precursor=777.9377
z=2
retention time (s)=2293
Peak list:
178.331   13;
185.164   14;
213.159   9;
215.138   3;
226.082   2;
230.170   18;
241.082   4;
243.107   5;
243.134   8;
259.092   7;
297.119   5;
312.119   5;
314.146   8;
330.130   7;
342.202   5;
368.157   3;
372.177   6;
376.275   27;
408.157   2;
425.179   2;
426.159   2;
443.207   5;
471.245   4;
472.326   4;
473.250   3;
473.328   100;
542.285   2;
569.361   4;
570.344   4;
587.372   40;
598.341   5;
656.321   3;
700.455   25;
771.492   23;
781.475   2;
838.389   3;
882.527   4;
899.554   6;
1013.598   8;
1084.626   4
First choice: VLEEANQAINPK(+229.16)
Probability: 99%
Chemical formula: C65[13C]4H116N17[15N]O22; Monoisotopic mass: 1553.8616 Da; Share of listed intensity explained: 89%; Protein match: Probable ATP-dependent RNA helicase DDX17 (DDX17, Q92841); Neutral mass: 1553.861 Da; Order not shown by the fragments: V1-L2
Fragment assignments: 185.164 a2; 213.159 b2; 215.138 int(LE-CO); 230.170 whole tag; 241.082 int(EE-H2O); 243.107 int(NQ); 243.134 int(LE); 259.092 int(EE); 312.119 int(EEA-H2O); 314.146 int(ANQ); 330.130 int(EEA); 342.202 b3; 372.177 int(LEE); 376.275 y1; 471.245 b4; 473.328 y2; 542.285 b5; 569.361 y3-H2O; 570.344 y3-NH3; 587.372 y3; 598.341 y9-H2O++; 656.321 b6; 700.455 y4; 771.492 y5; 838.389 b8-NH3; 882.527 y6-NH3; 899.554 y6; 1013.598 y7; 1084.626 y8

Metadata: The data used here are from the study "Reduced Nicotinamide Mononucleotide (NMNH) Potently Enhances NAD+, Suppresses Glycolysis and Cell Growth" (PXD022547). The sample derives from Homo sapiens. Experimental condition: material: cultured cells. The digesting enzyme was trypsin. Mass spectrometer Orbitrap Fusion Lumos, fragmentation HCD.